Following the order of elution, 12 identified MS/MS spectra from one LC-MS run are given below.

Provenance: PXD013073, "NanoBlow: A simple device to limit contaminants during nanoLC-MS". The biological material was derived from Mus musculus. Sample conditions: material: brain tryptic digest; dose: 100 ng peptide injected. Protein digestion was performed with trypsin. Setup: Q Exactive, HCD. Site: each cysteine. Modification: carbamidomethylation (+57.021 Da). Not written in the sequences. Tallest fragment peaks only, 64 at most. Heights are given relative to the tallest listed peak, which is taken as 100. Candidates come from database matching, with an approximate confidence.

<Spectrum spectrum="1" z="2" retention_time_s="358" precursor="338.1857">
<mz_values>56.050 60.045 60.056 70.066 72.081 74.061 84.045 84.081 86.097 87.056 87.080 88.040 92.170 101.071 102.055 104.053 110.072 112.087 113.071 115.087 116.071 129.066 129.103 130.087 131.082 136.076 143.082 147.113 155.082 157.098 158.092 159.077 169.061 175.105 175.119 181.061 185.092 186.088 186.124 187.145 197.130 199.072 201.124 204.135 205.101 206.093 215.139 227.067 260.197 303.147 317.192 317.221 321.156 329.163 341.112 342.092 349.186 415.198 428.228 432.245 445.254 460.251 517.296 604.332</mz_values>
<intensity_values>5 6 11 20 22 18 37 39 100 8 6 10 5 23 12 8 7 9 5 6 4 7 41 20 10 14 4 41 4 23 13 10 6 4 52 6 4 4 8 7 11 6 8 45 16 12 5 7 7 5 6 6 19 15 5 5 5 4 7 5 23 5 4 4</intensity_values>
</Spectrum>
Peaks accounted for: 147.113 (y1), 317.221 (y3), 517.296 (y5), 604.332 (y6), 159.077 (b2), 129.103 (y1-H2O), 130.087 (y1-NH3), 131.082 (a2), 60.045 (immonium S), 72.081 (immonium V), 84.045 (immonium E-H2O), 84.081 (immonium K-NH3), 102.055 (immonium E)
Likeliest peptide: ASEAAVK (confidence 90%)
Modified residues: none
Precursor neutral mass: 674.357 Da

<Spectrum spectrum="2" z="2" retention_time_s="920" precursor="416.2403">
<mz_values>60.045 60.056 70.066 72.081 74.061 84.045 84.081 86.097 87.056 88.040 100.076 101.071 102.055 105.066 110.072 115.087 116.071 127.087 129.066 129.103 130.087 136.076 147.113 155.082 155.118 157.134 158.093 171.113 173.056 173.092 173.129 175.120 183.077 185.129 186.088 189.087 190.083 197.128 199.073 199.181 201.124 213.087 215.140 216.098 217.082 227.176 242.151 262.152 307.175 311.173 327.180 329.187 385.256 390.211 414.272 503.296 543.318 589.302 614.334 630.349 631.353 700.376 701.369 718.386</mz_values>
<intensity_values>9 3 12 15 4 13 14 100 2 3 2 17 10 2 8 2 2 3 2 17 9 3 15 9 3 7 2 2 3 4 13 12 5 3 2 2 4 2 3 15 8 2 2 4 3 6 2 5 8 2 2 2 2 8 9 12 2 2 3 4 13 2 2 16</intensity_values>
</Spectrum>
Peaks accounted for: 175.120 (y1), 262.152 (y2), 390.211 (y3), 503.296 (y4), 631.353 (y5), 718.386 (y6), 201.124 (b2), 158.093 (y1-NH3), 307.175 (y5-H2O^2), 700.376 (y6-H2O), 311.173 (b3-H2O), 173.129 (a2), 216.098 (int. SQ), 242.151 (int. QL), 60.045 (immonium S), 84.045 (immonium Q-NH3), 86.097 (immonium L/I), 101.071 (immonium Q)
Likeliest peptide: LSQLQSR (confidence 99%)
Modified residues: none
Precursor neutral mass: 830.466 Da

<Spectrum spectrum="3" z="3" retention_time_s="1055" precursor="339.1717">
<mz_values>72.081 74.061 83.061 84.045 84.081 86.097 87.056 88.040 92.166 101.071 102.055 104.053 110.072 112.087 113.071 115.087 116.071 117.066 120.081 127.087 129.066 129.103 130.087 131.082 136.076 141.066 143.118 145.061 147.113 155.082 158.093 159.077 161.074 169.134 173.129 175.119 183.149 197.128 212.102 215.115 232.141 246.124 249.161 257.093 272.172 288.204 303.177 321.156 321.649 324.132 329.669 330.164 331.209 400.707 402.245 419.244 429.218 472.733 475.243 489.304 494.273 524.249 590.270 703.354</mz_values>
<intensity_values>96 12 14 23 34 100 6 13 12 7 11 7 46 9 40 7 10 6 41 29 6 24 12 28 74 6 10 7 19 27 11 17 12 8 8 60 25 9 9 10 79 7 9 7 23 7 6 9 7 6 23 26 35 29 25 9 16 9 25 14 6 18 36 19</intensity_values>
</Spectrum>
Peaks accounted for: 175.119 (y1), 475.243 (y3), 590.270 (y4), 703.354 (y5), 400.707 (y6^2), 429.218 (y7^2), 472.733 (y8^2), 159.077 (b2), 158.093 (y1-NH3), 321.156 (y2-NH3), 141.066 (b2-H2O), 131.082 (a2), 86.097 (immonium L/I), 88.040 (immonium D), 110.072 (immonium H), 112.087 (immonium R-NH3), 136.076 (immonium Y)
Likeliest peptide: ASGPIDHYR (confidence 99%)
Modified residues: none
Precursor neutral mass: 1014.493 Da

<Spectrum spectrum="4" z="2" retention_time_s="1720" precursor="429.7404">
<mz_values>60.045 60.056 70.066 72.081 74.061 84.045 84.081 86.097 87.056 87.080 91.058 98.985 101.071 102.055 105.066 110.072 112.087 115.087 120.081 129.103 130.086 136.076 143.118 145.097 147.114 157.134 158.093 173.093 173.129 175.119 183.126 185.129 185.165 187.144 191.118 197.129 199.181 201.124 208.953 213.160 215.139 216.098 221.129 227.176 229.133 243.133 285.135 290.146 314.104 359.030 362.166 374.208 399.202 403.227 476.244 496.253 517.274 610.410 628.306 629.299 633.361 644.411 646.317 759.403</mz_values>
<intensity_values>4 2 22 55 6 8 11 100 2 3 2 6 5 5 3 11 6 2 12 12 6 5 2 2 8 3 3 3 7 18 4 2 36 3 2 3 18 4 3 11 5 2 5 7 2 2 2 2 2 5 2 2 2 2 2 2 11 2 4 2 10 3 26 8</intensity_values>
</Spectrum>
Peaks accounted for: 175.119 (y1), 290.146 (y2), 403.227 (y3), 517.274 (y4), 646.317 (y5), 759.403 (y6), 213.160 (b2), 158.093 (y1-NH3), 628.306 (y5-H2O), 185.165 (a2), 215.139 (int. LE-CO), 243.133 (int. LE), 72.081 (immonium V), 84.045 (immonium E-H2O), 86.097 (immonium L/I), 87.056 (immonium N), 102.055 (immonium E), 112.087 (immonium R-NH3)
Likeliest peptide: VLENLDR (confidence 99%)
Modified residues: none
Precursor neutral mass: 857.466 Da

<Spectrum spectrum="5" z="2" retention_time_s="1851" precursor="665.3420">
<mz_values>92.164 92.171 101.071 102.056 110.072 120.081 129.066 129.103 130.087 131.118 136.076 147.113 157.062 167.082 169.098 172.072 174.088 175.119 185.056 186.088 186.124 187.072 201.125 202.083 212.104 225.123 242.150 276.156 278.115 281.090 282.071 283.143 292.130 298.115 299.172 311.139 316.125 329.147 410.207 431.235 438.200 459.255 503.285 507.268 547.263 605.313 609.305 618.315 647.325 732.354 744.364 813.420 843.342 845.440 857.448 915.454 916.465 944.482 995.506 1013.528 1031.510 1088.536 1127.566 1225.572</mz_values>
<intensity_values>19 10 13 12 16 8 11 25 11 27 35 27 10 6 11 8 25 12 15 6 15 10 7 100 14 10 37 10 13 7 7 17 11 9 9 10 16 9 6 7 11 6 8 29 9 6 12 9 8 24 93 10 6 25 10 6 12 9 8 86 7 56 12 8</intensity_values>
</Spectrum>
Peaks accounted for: 175.119 (y1), 431.235 (y4), 744.364 (y7), 857.448 (y8), 944.482 (y9), 1031.510 (y10), 1088.536 (y11), 242.150 (b2), 299.172 (b3), 225.123 (b2-NH3), 101.071 (immonium Q), 102.056 (immonium E)
Likeliest peptide: LQGSSLPSEAANR (confidence 99%)
Modified residues: none
Precursor neutral mass: 1328.669 Da

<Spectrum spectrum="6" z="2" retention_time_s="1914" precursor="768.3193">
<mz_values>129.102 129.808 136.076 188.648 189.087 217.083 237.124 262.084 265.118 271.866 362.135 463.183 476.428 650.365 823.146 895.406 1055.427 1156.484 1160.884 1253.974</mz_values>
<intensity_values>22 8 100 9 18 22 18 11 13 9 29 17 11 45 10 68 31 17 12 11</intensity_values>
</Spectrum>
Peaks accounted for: 895.406 (y7), 1055.427 (y8), 1156.484 (y9), 217.083 (b2), 129.102 (y1-H2O), 362.135 (b3-H2O), 463.183 (b4-H2O), 189.087 (a2), 237.124 (int. TY-CO), 262.084 (int. TC), 265.118 (int. TY), 136.076 (immonium Y)
Likeliest peptide: DTYTCPTEEEYK (confidence 90%)
Modified residues: only the fixed ones
Precursor neutral mass: 1534.624 Da

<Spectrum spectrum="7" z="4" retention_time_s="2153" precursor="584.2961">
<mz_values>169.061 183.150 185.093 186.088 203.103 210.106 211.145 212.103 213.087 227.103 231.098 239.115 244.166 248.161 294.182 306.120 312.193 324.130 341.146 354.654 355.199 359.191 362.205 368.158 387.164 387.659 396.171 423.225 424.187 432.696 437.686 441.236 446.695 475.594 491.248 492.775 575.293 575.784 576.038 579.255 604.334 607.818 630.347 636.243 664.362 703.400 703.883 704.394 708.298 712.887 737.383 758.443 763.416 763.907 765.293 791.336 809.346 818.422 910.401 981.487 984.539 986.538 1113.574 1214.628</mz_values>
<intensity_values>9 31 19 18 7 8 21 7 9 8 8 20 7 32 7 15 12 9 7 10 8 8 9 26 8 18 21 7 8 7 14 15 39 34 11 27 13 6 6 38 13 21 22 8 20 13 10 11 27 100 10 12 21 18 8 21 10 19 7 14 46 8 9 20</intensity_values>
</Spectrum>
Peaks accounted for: 248.161 (y2), 630.347 (y6), 758.443 (y7), 984.539 (y9), 492.775 (y9^2), 1113.574 (y10), 1214.628 (y11), 607.818 (y11^2), 664.362 (y12^2), 712.887 (y13^2), 475.594 (y13^3), 763.416 (y14^2), 239.115 (b2), 368.158 (b3), 579.255 (b5), 708.298 (b6), 354.654 (b6^2), 809.346 (b7), 910.401 (b8), 359.191 (y3-H2O), 703.883 (y13-H2O^2), 791.336 (b7-H2O), 396.171 (b7-H2O^2), 446.695 (b8-H2O^2), 183.150 (int. PL-CO), 185.093 (int. TT-H2O), 203.103 (int. TT), 211.145 (int. PL), 212.103 (int. PN), 213.087 (int. TE-H2O), 227.103 (int. EP), 231.098 (int. TE), 294.182 (int. TPL-H2O), 312.193 (int. TPL), 341.146 (int. EPN), 355.199 (int. PEK), 441.236 (int. PLTE)
Likeliest peptide: HTEPNETTPLTEPEKGPVETK (confidence 99%)
Modified residues: none
Precursor neutral mass: 2333.155 Da

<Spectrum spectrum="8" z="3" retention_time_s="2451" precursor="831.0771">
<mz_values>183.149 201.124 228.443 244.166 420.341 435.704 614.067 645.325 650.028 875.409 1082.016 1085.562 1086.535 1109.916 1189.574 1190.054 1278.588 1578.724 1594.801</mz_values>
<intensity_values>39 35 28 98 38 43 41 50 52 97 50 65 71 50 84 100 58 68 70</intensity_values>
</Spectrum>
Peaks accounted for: 244.166 (y2), 645.325 (y6), 875.409 (y8), 1085.562 (y10), 1594.801 (y15), 1189.574 (y22^2), 201.124 (b2), 1278.588 (b12)
Likeliest peptide: ISEESDVHPVGQQPLTESGEQPK (confidence 90%)
Modified residues: none
Precursor neutral mass: 2490.209 Da

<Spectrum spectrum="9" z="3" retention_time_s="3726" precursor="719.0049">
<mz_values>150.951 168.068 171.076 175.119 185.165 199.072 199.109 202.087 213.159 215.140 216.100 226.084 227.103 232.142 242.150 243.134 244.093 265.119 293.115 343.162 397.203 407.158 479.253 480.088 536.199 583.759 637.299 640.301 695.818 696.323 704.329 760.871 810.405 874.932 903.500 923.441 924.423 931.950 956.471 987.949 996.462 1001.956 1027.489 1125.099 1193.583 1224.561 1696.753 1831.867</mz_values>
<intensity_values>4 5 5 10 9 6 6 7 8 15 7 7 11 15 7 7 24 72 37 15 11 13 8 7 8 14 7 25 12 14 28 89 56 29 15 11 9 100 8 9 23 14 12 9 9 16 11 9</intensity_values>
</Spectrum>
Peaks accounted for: 175.119 (y1), 232.142 (y2), 397.203 (y6^2), 583.759 (y9^2), 640.301 (y10^2), 704.329 (y11^2), 760.871 (y12^2), 810.405 (y13^2), 874.932 (y14^2), 931.950 (y15^2), 996.462 (y16^2), 293.115 (b2), 407.158 (b3), 536.199 (b4), 695.818 (y11-NH3^2), 923.441 (y15-NH3^2), 987.949 (y16-NH3^2), 265.119 (a2), 185.165 (int. VL-CO), 213.159 (int. VL), 215.140 (int. LE-CO), 216.100 (int. EN-CO), 226.084 (int. EN-H2O), 242.150 (int. LQ), 243.134 (int. LE), 244.093 (int. EN), 343.162 (int. NEV), 696.323 (y11-NH3^2+i)
Likeliest peptide: YENEVLQLEEDERFEGR (confidence 99%)
Modified residues: none
Precursor neutral mass: 2153.993 Da

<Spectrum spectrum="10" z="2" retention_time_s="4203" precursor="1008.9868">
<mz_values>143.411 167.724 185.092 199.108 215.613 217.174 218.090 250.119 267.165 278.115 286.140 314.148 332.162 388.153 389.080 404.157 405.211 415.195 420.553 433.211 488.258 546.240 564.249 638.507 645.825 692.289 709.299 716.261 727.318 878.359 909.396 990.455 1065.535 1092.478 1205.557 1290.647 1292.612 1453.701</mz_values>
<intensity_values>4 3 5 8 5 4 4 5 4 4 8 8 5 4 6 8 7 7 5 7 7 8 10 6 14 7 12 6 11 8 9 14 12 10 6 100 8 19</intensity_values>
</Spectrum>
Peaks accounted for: 1065.535 (y10), 1290.647 (y12), 645.825 (y12^2), 1453.701 (y13), 199.108 (b2), 286.140 (b3), 433.211 (b4), 564.249 (b5), 727.318 (b6), 415.195 (b4-H2O), 546.240 (b5-H2O), 709.299 (b6-H2O), 1092.478 (b10-H2O), 405.211 (a4), 185.092 (int. PS), 314.148 (int. PSF-H2O), 332.162 (int. PSF)
Likeliest peptide: TPSFMYPQGTSSSQMVLR (confidence 90%)
Modified residues: none
Precursor neutral mass: 2015.959 Da

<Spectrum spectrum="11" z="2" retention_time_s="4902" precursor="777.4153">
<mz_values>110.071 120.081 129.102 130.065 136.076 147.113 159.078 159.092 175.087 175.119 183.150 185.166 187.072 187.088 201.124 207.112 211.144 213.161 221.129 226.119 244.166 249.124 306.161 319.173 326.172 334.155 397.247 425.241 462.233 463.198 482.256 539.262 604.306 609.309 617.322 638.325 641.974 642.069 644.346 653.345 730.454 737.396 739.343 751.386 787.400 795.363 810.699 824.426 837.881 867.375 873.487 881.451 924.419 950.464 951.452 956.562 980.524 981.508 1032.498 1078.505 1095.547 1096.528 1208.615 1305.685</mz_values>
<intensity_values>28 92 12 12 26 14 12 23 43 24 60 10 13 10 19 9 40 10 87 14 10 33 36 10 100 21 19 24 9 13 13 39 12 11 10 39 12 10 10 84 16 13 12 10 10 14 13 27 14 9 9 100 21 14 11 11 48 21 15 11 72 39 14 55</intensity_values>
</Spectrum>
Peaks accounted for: 175.119 (y1), 319.173 (y3), 539.262 (y5), 638.325 (y6), 737.396 (y7), 824.426 (y8), 881.451 (y9), 980.524 (y10), 1095.547 (y11), 1305.685 (y13), 653.345 (y13^2), 249.124 (b2), 644.346 (y13-H2O^2), 221.129 (a2), 183.150 (int. PL-CO), 211.144 (int. PL), 326.172 (int. PLD), 425.241 (int. PLDV), 120.081 (immonium F), 136.076 (immonium Y)
Likeliest peptide: TFPLDVGSVVGYSGR (confidence 90%)
Modified residues: none
Precursor neutral mass: 1552.816 Da

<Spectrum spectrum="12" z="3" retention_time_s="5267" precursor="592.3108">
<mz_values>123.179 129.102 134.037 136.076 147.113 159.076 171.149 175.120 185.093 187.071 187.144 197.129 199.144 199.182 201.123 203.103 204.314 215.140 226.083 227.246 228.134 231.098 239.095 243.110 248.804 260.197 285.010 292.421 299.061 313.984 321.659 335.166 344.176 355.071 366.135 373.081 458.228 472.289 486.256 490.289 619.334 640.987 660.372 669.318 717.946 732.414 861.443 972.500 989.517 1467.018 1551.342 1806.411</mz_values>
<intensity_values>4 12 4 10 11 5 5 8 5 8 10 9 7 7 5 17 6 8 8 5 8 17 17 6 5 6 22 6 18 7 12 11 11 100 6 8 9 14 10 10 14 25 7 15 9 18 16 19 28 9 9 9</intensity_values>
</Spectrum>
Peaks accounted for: 147.113 (y1), 260.197 (y2), 490.289 (y4), 619.334 (y5), 732.414 (y6), 989.517 (y8), 231.098 (b2), 344.176 (b3), 458.228 (b4), 129.102 (y1-H2O), 972.500 (y8-NH3), 486.256 (y8-H2O^2), 669.318 (b6-H2O), 203.103 (a2)
Likeliest peptide: TELNQTVQELEETLK (confidence 99%)
Modified residues: none
Precursor neutral mass: 1773.911 Da